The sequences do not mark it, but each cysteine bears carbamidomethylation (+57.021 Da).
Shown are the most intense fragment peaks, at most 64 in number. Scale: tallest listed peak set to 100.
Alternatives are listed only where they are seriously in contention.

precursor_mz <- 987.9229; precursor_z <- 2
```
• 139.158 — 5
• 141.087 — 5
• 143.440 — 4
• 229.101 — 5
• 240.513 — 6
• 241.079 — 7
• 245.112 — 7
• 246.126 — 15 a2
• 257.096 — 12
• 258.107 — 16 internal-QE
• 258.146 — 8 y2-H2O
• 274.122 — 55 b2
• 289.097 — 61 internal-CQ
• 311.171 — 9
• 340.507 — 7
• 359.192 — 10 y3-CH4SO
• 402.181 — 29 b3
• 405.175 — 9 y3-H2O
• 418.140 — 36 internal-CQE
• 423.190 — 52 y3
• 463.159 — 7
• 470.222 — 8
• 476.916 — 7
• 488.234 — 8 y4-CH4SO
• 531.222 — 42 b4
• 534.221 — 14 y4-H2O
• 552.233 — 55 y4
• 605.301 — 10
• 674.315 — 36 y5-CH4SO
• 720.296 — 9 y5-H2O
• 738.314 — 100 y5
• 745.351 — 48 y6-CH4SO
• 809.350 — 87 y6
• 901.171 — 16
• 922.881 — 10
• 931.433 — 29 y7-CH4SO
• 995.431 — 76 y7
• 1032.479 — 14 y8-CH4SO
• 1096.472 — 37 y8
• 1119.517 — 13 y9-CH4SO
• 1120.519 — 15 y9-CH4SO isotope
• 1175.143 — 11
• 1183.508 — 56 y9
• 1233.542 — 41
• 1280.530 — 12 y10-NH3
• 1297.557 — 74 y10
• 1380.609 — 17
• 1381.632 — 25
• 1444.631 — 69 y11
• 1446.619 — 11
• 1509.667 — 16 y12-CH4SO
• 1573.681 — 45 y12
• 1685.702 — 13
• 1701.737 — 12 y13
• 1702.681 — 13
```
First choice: ICQEFNSTWAWEM[Oxidation]EK (firm)
Mods: oxidation on M13
Theoretical neutral mass: 1973.8288 Da
Bond coverage: 11 of 14
Protein match: Remodeling and spacing factor 1 (RSF1, Q96T23)
Position in protein: 94-108
Species: Homo sapiens
Residues the ladder does not order: I1-C2, M13-K15

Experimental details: The sample comes from Homo sapiens. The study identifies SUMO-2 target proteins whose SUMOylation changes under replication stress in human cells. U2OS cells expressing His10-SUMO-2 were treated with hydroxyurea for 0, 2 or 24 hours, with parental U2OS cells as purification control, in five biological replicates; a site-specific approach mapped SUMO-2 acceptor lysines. Conditions of this sample: strain: U2OS; treatment: hydroxyurea; time: 2 h; extract: His10-SUMO-2 conjugate purification (denaturing). Peptides were generated by digestion with trypsin. Dissociation method: HCD.